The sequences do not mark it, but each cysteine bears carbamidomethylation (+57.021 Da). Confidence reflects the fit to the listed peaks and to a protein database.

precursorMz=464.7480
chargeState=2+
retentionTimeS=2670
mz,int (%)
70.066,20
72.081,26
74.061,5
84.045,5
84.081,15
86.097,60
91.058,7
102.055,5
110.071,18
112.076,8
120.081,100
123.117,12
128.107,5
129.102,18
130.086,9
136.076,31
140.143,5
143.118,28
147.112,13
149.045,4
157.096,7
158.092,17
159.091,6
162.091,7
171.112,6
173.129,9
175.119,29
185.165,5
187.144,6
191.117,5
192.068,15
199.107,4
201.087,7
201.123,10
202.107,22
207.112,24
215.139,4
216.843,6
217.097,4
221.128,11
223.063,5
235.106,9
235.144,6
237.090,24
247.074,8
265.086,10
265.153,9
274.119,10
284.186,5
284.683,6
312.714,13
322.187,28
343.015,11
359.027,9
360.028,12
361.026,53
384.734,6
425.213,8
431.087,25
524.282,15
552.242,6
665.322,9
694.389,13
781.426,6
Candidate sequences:
  FSGIVYSR (confident)
Modifications: none; Molecular formula: C43H65N11O12; Theoretical neutral mass: 927.4814 Da; Intensity explained: 39%; Cleavages seen: 5 of 7; Organism: Mus musculus; Order not shown by the fragments: G3-I4, Y6-S7
Assignments: {"72.08": "immonium V", "86.10": "immonium L/I", "120.08": "immonium F", "136.08": "immonium Y", "158.09": "y1-NH3", "175.12": "y1", "207.11": "a2", "217.10": "b2-H2O", "235.11": "b2", "274.12": "b3-H2O", "425.21": "y3", "524.28": "y4", "694.39": "y6", "781.43": "y7"}

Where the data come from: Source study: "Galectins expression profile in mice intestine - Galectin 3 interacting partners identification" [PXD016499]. Sample: Mus musculus. Conditions of this sample: strain: C57BL/6; material: jejunum enterocytes. Peptides were generated by digestion with trypsin. Peptides were fragmented with HCD.